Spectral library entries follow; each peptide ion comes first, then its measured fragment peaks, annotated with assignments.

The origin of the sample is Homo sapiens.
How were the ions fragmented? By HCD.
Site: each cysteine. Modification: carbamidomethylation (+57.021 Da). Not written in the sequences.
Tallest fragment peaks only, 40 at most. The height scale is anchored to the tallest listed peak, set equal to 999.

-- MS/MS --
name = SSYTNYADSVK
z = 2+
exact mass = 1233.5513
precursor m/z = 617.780
#Product m/z  relative abundance  Ion
86.097  115
101.071  49
102.055  54
110.072  46
129.066  79
129.103  110  y1-H2O
130.086  69  y1-NH3
136.076  999  immonium Y
147.076  169  a2
147.113  141  y1
159.113  70  int SV-CO
175.072  130  b2
187.108  63  int SV
187.144  41
201.124  68
216.097  37  int TN
217.082  59
223.108  126  int SY-CO
226.118  88
237.123  146  int YT-CO
246.181  38  y2
251.102  41  int SY
265.118  86  int YT
320.124  126  b3-H2O
325.188  54
333.213  100  y3
337.152  118
432.209  90
448.241  79  y4
519.279  139  y5
521.744  36  y9-H2O²⁺
600.296  60
636.315  44
682.345  126  y6
683.340  44
749.409  56
796.383  236  y7
897.431  343  y8
983.466  42
1060.490  96  y9
P(correct): 99%

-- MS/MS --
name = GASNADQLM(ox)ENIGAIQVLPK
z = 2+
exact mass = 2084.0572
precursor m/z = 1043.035
#Product m/z  relative abundance  Ion
129.102  92  y1-H2O
147.113  51  y1
170.737  42
175.120  33
186.089  35  int NA
194.473  34
225.098  36
226.155  183  y2-H2O
228.134  63  int NI
232.074  36
244.166  999  y2
273.120  53  int ASN
277.086  42  int M(ox)E
322.692  46
353.109  54
356.153  56
357.250  354  y3
384.150  63  b5-NH3
401.177  189  b5
423.765  45
429.058  51
456.316  105  y4
469.282  64
584.375  226  y5
627.245  54  b7-NH3
632.267  57
697.463  184  y6
710.377  77
825.524  448  y8
864.905  57
973.417  54
1052.649  182  y10
1181.684  281  y11
1224.116  63
1264.721  105  y12-CH4SO
1328.721  268  y12
1383.608  66
1441.817  90  y13
1570.877  82
1883.402  88
P(correct): 99%

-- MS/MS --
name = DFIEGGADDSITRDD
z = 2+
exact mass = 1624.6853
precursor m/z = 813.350
#Product m/z  relative abundance  Ion
120.081  34  immonium F
159.091  21
175.087  22
215.139  99  int IT
235.107  627  a2
243.133  176  int IE
263.102  913  b2
297.120  25
300.157  24  int IEG
376.185  221  b3
405.171  108  y3
438.274  23
478.280  18
484.050  18
505.228  35  b4
506.220  194  y4
619.298  35  y5
672.299  25  b7-H2O
682.300  48  y13²⁺
688.321  27  y6-H2O
690.311  19  b7
701.367  19
706.332  254  y6
709.313  23
759.339  19
794.392  23
821.367  193  y7
822.358  26
891.415  22
936.387  207  y8
988.433  32
1007.423  102  y9
1064.448  219  y10
1103.448  24  y11-H2O
1119.590  68
1121.469  999  y11
1232.494  169  y12-H2O
1250.508  519  y12
1306.983  19
1363.602  87  y13
P(correct): 99%